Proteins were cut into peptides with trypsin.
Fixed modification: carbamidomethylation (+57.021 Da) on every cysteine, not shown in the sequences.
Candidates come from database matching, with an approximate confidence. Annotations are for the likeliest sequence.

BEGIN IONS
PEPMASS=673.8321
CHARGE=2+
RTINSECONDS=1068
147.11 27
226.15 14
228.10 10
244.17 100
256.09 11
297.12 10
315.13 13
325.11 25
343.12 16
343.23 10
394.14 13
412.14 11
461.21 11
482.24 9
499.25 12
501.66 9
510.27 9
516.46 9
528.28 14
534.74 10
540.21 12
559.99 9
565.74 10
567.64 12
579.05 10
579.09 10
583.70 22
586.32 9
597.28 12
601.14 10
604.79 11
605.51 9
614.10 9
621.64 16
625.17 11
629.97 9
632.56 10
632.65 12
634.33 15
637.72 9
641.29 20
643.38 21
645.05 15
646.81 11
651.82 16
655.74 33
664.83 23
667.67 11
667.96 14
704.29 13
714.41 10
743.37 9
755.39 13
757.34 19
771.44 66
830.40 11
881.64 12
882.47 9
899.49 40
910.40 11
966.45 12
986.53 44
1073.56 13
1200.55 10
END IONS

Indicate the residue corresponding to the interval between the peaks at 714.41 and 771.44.
They sit 57.03 apart, and that matches glycine (G) (residue mass 57.02).

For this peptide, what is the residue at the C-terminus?
Lysine (K)

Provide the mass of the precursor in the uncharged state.
1345.650 Da [(m/z − 1.00728) × 2].

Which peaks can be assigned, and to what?
  147.11 y1
  244.17 y2
  343.23 y3
  643.38 y7
  714.41 y8
  771.44 y9
  899.49 y10
  986.53 y11
  1073.56 y12
  704.29 b8
  1200.55 b14
  226.15 y2-H2O
  882.47 y10-NH3
  528.28 y12-H2O²⁺
  256.09 b3-H2O
  343.12 b4-H2O
  664.83 precursor-H2O²⁺

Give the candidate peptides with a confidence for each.
  DGTSSQGATGAAVPK - 0.99

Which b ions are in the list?
b8 and b14.

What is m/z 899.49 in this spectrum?
At m/z 899.49: y10, corresponding to the last 10 residues (QGATGAAVPK), charge 1+.

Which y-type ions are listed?
y1, y2, y3, y7, y8, y9, y10, y11 and y12.